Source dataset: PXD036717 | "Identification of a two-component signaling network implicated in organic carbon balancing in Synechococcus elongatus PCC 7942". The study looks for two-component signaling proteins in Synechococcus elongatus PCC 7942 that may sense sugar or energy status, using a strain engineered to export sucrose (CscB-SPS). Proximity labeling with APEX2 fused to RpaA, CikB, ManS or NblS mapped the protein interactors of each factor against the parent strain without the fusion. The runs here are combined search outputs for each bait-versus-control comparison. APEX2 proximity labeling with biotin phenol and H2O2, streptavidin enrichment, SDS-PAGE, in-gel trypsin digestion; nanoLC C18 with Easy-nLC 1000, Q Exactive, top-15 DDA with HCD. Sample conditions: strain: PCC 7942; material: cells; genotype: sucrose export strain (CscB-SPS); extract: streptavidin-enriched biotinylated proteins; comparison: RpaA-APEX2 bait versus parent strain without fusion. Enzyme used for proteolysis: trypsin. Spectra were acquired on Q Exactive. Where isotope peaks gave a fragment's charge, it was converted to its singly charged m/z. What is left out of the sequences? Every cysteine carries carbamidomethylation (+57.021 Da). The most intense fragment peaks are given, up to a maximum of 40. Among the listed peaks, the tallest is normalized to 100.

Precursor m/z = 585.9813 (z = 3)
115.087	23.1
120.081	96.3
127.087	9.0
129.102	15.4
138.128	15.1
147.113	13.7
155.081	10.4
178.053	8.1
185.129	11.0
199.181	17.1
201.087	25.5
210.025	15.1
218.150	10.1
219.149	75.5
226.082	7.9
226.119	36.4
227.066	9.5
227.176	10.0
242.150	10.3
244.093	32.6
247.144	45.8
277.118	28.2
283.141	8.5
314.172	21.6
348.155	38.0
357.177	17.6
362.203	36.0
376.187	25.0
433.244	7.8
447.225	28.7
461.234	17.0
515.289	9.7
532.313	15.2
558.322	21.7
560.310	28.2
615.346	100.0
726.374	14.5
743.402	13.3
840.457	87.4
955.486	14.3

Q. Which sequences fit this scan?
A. VFEALIQDPQGPVGSAK 99%

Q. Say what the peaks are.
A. 147.113 is y1+; 218.150 is y2+; 362.203 is y4+; 558.322 is y6+; 615.346 is y7+; 743.402 is y8+; 840.457 is y9+; 955.486 is y10+; 247.144 is b2+; 376.187 is b3+; 447.225 is b4+; 560.310 is b5+; 129.102 is y1-H2O+; 726.374 is y8-NH3+; 219.149 is a2+; 532.313 is a5+; 127.087 is internal GP-CO; 155.081 is internal GP; 185.129 is internal AL; 199.181 is internal LI-CO; 201.087 is internal EA; 226.119 is internal PQ; 227.176 is internal LI; 242.150 is internal IQ; 244.093 is internal QD; 277.118 is internal FE; 283.141 is internal PQG; 314.172 is internal EAL; 348.155 is internal FEA; 357.177 is internal IQD; 120.081 is imm F

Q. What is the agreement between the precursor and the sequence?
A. A theoretical m/z of 585.9807 puts the error at +1.0 ppm.